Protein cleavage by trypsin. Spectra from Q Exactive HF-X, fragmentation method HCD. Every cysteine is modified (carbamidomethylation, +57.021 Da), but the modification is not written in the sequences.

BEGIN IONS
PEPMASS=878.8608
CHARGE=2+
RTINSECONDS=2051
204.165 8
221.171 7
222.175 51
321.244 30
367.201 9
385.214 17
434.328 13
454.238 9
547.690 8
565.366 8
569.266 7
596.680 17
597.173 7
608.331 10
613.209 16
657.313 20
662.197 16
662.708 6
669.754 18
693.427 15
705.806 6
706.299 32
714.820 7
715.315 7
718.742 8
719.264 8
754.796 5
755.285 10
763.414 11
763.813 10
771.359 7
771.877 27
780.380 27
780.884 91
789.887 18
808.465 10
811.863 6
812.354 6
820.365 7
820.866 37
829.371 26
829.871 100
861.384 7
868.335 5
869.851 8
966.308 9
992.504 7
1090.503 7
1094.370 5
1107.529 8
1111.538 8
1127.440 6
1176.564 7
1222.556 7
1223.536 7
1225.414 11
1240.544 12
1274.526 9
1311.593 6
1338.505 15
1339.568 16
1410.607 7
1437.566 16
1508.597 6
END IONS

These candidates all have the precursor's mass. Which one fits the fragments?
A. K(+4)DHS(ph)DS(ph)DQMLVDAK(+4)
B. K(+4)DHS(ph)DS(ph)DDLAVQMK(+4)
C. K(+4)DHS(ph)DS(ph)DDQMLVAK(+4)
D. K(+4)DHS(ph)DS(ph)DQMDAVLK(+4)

The answer is C. Compare the matched b and y ions: 4 for A, 4 for B, 10 for C and 5 for D.

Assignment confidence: 99%
Annotated peaks: 222.175 y2; 321.244 y3; 434.328 y4; 565.366 y5; 693.427 y6; 755.285 y12²⁺; 385.214 b3; 596.680 b9²⁺; 662.197 b10²⁺; 718.742 b11²⁺; 204.165 y2-H2O; 992.504 y9-H3PO4; 1107.529 y10-H3PO4; 1274.526 y11-H3PO4; 706.299 y12-H3PO4²⁺; 763.813 y13-H3PO4²⁺; 367.201 b3-H2O; 454.238 b4-H3PO4; 569.266 b5-H3PO4; 966.308 b8-H3PO4; 1094.370 b9-H3PO4; 547.690 b9-H3PO4²⁺; 1225.414 b10-H3PO4; 613.209 b10-H3PO4²⁺; 1338.505 b11-H3PO4; 669.754 b11-H3PO4²⁺; 1437.566 b12-H3PO4; 1508.597 b13-H3PO4; 829.871 precursor-H3PO4²⁺; 869.851 precursor-H2O²⁺